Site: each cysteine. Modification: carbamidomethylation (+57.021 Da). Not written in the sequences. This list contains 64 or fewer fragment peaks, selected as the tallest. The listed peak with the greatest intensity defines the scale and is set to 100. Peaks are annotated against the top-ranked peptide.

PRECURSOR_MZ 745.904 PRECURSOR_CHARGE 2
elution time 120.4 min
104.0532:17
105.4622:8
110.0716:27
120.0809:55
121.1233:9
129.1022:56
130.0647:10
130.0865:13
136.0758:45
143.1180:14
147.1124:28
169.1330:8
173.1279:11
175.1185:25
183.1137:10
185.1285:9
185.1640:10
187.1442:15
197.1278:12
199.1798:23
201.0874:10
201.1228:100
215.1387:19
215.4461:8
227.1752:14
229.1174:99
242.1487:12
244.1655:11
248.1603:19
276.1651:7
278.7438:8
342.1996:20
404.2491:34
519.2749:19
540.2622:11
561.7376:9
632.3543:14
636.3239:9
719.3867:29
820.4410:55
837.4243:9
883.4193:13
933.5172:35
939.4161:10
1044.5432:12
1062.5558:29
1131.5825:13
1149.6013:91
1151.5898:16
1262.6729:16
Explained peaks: 129.1022 is y1-H2O | 130.0865 is y1-NH3 | 147.1124 is y1 | 187.1442 is int. LT-CO | 197.1278 is int. LT-H2O | 199.1798 is int. LI-CO | 201.1228 is a2 | 215.1387 is int. LT | 227.1752 is int. LI | 229.1174 is b2 | 248.1603 is y2 | 342.1996 is b3 | 404.2491 is y4 | 519.2749 is y5 | 540.2622 is b5-H2O | 632.3543 is y6 | 719.3867 is y7 | 820.4410 is y8 | 933.5172 is y9 | 1044.5432 is y10-H2O | 1062.5558 is y10 | 1131.5825 is y11-H2O | 1149.6013 is y11 | 1262.6729 is y12
Rank 1: DLISELTSLDGVTK (0.99)
Molecular formula: C64H111N15O25
Theoretical neutral mass: 1489.7876 Da
Share of listed intensity explained: 67%
Cleavages seen: 11 of 13
Source protein: serine-type D-Ala-D-Ala carboxypeptidase (BATR1942_20790, A0ABN3ZKG2)
Location: 229-242
Species: Bacillus atrophaeus
Precursor neutral mass: 1489.793 Da

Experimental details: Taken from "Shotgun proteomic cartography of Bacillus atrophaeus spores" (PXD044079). The sample comes from Bacillus atrophaeus ATCC 9372. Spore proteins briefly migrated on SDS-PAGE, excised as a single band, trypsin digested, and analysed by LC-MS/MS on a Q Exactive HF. Conditions of this sample: strain: ATCC 9372; material: spores; extract: SDS-PAGE single band, trypsin digest. Digestion enzyme: trypsin. Analysis was carried out on Q Exactive HF.